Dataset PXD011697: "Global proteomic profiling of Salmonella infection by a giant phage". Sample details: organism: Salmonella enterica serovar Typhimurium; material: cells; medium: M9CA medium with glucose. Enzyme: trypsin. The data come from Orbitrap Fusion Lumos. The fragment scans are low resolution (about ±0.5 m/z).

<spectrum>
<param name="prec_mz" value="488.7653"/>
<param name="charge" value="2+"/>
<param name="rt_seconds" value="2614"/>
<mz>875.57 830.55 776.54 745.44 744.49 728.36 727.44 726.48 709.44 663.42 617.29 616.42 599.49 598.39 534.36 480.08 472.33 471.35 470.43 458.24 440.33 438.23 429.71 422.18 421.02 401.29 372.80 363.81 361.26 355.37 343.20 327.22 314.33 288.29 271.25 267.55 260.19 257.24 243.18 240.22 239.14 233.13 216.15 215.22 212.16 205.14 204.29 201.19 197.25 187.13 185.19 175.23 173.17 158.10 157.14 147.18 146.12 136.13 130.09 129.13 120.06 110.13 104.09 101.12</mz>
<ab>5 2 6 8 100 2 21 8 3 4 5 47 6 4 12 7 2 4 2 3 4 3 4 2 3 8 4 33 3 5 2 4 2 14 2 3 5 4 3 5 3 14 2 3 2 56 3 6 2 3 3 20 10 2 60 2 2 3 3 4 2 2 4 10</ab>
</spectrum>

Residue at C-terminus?
Arginine, i.e. R.

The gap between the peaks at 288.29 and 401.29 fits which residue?
The step is 113.00; leucine or isoleucine (L/I) has residue mass 113.08 and matches it.

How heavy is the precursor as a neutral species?
975.516 Da. Working: subtract the proton mass 1.00728 from the m/z, then multiply by 2.

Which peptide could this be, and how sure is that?
TMQQSLIR (high)

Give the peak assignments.
imm. M at 104.09, y1-18 at 157.14, y1 at 175.23, a2 at 205.14, b2-18 at 215.22, b2 at 233.13, y2-17 at 271.25, y2 at 288.29, b3-18 at 343.20, b3 at 361.26, y6-18^2 at 363.81, y6^2 at 372.80, y3 at 401.29, y4-18 at 470.43, y5-18 at 598.39, y5-17 at 599.49, y5 at 616.42, y5 iso1 at 617.29, y6-18 at 726.48, y6-17 at 727.44, y6-17 iso1 at 728.36, y6 at 744.49, y6 iso1 at 745.44, y7 at 875.57

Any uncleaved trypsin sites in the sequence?
Zero missed sites.

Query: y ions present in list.
y1, y2, y3, y5, y6 and y7.